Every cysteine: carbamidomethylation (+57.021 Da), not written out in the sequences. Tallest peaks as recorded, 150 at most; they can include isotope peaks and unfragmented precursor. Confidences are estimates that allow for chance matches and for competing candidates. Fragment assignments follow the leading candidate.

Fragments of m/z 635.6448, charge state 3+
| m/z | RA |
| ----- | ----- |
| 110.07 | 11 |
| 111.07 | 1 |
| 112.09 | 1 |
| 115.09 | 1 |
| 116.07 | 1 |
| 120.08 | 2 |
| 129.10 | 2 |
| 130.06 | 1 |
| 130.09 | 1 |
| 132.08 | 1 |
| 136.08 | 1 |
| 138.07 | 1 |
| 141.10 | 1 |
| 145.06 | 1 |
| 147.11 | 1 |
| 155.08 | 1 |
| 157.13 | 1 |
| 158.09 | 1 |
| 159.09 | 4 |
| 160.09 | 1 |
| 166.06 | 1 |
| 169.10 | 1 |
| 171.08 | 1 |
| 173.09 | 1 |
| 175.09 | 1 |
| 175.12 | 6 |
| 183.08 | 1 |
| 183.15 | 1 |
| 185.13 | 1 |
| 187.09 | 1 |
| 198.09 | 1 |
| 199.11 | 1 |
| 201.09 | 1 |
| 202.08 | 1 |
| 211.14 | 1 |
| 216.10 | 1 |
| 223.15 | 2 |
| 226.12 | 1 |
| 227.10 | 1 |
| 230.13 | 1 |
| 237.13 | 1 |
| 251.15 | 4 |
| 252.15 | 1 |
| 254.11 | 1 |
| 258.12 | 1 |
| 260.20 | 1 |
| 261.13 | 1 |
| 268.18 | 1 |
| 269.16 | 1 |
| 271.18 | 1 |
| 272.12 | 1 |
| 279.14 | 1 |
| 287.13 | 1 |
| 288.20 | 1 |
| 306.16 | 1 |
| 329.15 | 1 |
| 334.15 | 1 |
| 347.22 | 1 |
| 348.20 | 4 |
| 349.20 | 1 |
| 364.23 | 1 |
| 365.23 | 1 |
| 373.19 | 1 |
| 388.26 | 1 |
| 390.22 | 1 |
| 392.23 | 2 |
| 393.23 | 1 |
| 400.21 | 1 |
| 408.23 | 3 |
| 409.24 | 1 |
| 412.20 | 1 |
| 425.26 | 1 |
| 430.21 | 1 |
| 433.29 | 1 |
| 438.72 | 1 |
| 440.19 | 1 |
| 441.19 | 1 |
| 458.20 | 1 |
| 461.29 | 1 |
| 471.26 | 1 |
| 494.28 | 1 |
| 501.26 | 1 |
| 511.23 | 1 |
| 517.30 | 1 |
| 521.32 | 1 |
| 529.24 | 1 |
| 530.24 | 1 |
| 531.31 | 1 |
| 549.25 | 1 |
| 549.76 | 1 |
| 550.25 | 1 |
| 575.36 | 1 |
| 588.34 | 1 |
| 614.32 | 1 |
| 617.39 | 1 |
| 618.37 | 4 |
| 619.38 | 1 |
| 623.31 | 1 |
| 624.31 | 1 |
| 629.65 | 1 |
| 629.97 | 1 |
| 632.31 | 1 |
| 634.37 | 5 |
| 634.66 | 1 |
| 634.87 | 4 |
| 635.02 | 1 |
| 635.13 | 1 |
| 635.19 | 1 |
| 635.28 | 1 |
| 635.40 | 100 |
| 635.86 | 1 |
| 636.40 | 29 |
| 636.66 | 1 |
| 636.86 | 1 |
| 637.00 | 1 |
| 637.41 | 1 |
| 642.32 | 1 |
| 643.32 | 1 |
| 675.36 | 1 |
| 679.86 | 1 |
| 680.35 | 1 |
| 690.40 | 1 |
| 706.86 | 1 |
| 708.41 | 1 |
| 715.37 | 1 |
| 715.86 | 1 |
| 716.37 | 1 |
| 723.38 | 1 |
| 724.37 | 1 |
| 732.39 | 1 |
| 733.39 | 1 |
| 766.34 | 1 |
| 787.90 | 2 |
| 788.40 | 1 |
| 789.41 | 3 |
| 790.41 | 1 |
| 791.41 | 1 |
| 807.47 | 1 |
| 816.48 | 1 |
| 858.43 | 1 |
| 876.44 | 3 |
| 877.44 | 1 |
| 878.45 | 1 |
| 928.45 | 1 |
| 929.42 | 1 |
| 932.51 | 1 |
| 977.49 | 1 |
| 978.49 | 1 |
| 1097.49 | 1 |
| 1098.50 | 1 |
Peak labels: [(147.11, "y1"), (260.20, "y2"), (388.26, "y3"), (517.30, "y4"), (588.34, "y5"), (675.36, "y6"), (732.39, "y7"), (789.41, "y8"), (876.44, "y9"), (438.72, "y9^2"), (977.49, "y10"), (632.31, "y13^2"), (724.37, "y15^2"), (201.09, "b2"), (272.12, "b3"), (458.20, "b4"), (529.24, "b5"), (642.32, "b6"), (928.45, "b9"), (129.10, "y1-H2O"), (130.09, "y1-NH3"), (715.37, "y7-NH3"), (858.43, "y9-H2O"), (430.21, "y9-NH3^2"), (623.31, "y13-H2O^2"), (183.08, "b2-H2O"), (254.11, "b3-H2O"), (440.19, "b4-H2O"), (511.23, "b5-H2O"), (624.31, "b6-H2O"), (173.09, "a2"), (629.65, "parent-H2O^3"), (629.97, "parent-NH3^3"), (198.09, "int(GSA-H2O)"), (202.08, "int(SGG)"), (216.10, "int(GSA)"), (287.13, "int(TNA)"), (159.09, "W immonium"), (160.09, "W immonium isotope"), (441.19, "b4-H2O isotope"), (530.24, "b5 isotope"), (643.32, "b6 isotope"), (716.37, "y7-NH3 isotope"), (733.39, "y7 isotope"), (790.41, "y8 isotope"), (791.41, "y8 2nd isotope"), (877.44, "y9 isotope"), (878.45, "y9 2nd isotope"), (978.49, "y10 isotope")]
Candidate sequences: {"EAAWAITNATSGGSAEQIK": "99%"}
Mods: none | Chemical formula: C81H129N23O30 | Precursor error: -7.9 ppm | Share of listed intensity explained: 15% | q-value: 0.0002 | Source protein: Importin subunit alpha-5 (KPNA1, P52294) | Species: Homo sapiens | Observed mass: 1903.913 Da

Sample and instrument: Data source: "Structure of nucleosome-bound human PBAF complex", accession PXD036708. organism=Homo sapiens. Conditions of this sample: strain: Expi293F; material: purified recombinant PBAF complex bound to acetylated nucleosome; treatment: DSS cross-linking with ADP-BeF3. Proteolysis: trypsin. The mass spectrometer used was Q Exactive, with HCD as the fragmentation method.